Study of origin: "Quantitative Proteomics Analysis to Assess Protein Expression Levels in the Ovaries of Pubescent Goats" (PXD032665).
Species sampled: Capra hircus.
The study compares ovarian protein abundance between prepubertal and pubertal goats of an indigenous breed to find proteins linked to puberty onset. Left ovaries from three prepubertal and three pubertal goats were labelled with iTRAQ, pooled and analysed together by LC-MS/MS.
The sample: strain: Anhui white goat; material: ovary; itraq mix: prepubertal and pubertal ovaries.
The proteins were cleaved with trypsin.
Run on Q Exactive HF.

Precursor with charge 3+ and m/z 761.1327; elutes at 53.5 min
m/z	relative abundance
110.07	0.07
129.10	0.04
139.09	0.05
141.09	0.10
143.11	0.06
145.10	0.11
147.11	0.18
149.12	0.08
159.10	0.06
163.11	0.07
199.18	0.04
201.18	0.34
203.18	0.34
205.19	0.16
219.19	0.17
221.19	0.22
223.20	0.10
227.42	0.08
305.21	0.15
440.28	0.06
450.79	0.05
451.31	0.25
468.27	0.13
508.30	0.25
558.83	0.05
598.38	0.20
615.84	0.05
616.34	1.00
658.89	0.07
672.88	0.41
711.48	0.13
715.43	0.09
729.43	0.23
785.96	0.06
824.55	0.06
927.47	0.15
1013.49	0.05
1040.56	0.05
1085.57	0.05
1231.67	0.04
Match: [iTRAQ8plex]-YK[iTRAQ8plex]DTDLLILFK[iTRAQ8plex] 99%
Theoretical neutral mass: 2280.3861 Da
Explained intensity: 52%
Bond coverage: 10 of 10
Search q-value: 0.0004
Measured neutral mass: 2280.376 Da
Order not shown by the fragments: none
Interpreted peaks: 616.34 = b5++, 672.88 = b6++, 508.30 = b3++, 451.31 = y1+, 729.43 = b7++, 598.38 = y2+, 305.21 = whole tag, 711.48 = y3+, 468.27 = b1+, 824.55 = y4+, 440.28 = a1+, 785.96 = b8++, 450.79 = b2++, 558.83 = b4++, 1231.67 = b5+